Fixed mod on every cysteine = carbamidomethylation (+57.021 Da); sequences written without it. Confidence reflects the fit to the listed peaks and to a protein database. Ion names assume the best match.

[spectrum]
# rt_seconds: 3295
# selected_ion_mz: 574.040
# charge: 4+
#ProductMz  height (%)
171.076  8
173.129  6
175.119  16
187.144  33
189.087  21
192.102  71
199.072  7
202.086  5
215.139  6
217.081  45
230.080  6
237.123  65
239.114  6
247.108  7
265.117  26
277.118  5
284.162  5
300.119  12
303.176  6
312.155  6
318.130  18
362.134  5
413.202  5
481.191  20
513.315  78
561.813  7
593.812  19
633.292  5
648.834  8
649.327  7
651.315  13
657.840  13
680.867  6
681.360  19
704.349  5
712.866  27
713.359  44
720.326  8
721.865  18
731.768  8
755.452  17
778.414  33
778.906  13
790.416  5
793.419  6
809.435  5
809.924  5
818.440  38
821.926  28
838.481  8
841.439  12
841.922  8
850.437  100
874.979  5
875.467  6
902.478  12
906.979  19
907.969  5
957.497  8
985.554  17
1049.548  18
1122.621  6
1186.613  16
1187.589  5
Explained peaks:
175.119 → y1 +R
303.176 → y2 +Q
513.315 → y4 +PL
755.452 → y5 +K(gg)
902.478 → y6 +M(ox)
1049.548 → y7 +F
1186.613 → y8 +H
593.812 → y8++
657.840 → y9++ +Q
721.865 → y10++ +Q
778.414 → y11++ +I
821.926 → y12++ +S
850.437 → y13++ +G
906.979 → y14++ +L
957.497 → y15++ +T
265.117 → b2 +YT
481.191 → b4 +DT
985.554 → y7-CH4SO
1122.621 → y8-CH4SO
561.813 → y8-CH4SO++
649.327 → y9-NH3++
713.359 → y10-NH3++
818.440 → y13-CH4SO++
841.439 → y13-H2O++
841.922 → y13-NH3++
874.979 → y14-CH4SO++
247.108 → b2-H2O
362.134 → b3-H2O
633.292 → b6-H2O
720.326 → b7-H2O
237.123 → a2
187.144 → int. TL-CO
189.087 → int. TD-CO
199.072 → int. TD-H2O
215.139 → int. TL
217.081 → int. TD
300.119 → int. TDT-H2O
318.130 → int. TDT
Assignment: YTDTLGSIQQHFM(ox)K(gg)PLQR (confidence 0.99)
Modifications: oxidation on M13 and a diglycine remnant of ubiquitin on K14; Molecular formula: C100H157N29O31S; Calculated mass: 2292.1321 Da; Bonds covered: 15 of 17; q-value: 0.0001; Protein match: Proto-oncogene vav (Vav1, P27870); Observed mass: 2292.131 Da; Residues whose order the peaks leave open: Y1-T2, P15-L16

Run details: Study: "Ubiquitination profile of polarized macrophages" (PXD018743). The sample originates from Mus musculus. Experimental condition: material: macrophages; treatment: vehicle (PBS); extract: K-ε-GG ubiquitin remnant peptide enrichment. Proteins were cut into peptides with trypsin. Instrument: Q Exactive; fragmentation: HCD.